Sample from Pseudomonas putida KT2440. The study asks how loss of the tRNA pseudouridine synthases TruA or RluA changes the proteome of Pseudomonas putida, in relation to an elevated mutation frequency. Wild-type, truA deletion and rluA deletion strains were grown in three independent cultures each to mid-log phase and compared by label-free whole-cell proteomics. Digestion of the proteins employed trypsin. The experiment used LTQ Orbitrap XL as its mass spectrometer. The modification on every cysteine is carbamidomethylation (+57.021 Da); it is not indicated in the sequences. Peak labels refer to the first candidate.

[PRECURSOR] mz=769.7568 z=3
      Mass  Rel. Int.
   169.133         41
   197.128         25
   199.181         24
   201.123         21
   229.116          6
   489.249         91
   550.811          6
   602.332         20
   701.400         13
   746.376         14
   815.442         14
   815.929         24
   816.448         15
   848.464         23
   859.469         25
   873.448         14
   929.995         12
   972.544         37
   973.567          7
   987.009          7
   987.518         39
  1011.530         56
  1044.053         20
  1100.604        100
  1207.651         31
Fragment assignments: 169.133 = int PV-CO; 197.128 = int PV; 201.123 = int ID-CO; 229.116 = int ID; 489.249 = y4; 550.811 = b9 2+; 602.332 = y5; 701.400 = y6; 746.376 = b6; 848.464 = y7; 859.469 = b7; 972.544 = b8; 973.567 = y16 2+; 1011.530 = y8; 1100.604 = b9; 1207.651 = y10
Best hit: TPYRIDILQPVYFVLPNMK
Probability correct: 99%
Mods: none; Elemental formula: C110H171N25O27S; Monoisotopic mass: 2306.2497 Da; Mass error: -0.5 ppm; Share of listed intensity explained: 75%; Backbone bonds with an ion: 10 of 18; Protein match: Phenylalanine-4-hydroxylase (phhA, Q88EH3); Observed mass: 2306.249 Da; Residues the ladder does not order: T1-Y3, R4-D6, P10-V11, P16-K19